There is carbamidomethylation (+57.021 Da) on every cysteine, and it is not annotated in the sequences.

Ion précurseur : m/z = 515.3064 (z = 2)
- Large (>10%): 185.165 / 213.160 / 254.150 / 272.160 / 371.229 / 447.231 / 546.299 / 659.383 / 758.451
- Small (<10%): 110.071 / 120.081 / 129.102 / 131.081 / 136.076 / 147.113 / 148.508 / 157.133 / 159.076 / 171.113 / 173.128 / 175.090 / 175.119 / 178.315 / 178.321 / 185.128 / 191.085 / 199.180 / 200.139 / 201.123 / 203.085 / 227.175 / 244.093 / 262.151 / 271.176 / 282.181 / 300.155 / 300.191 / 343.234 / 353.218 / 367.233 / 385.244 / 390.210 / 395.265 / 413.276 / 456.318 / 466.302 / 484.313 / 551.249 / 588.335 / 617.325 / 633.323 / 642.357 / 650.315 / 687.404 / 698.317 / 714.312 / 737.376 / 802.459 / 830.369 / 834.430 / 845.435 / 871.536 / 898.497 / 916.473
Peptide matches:
* ASLVLVGQSR | confident
Precursor mass error: +0.4 ppm
Explained intensity: 75%
Backbone bonds with an ion: 8 of 9
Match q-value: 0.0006
Explained peaks:
mz,ion
175.119,y1
262.151,y2
390.210,y3
447.231,y4
546.299,y5
659.383,y6
758.451,y7
871.536,y8
159.076,b2
272.160,b3
371.229,b4
484.313,b5
642.357,y6-NH3
254.150,b3-H2O
353.218,b4-H2O
466.302,b5-H2O
131.081,a2
343.234,a4
456.318,a5
173.128,int. SL-CO
185.165,int. LV-CO
201.123,int. SL
213.160,int. LV
282.181,int. SLV-H2O
300.191,int. SLV
413.276,int. SLVL

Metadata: Conditions of this sample: organism: Homo sapiens; method: Orbitrap Fusion Lumos, trypsin digest, EThcD. The sample was digested using trypsin. Fragmentation was done with HCD.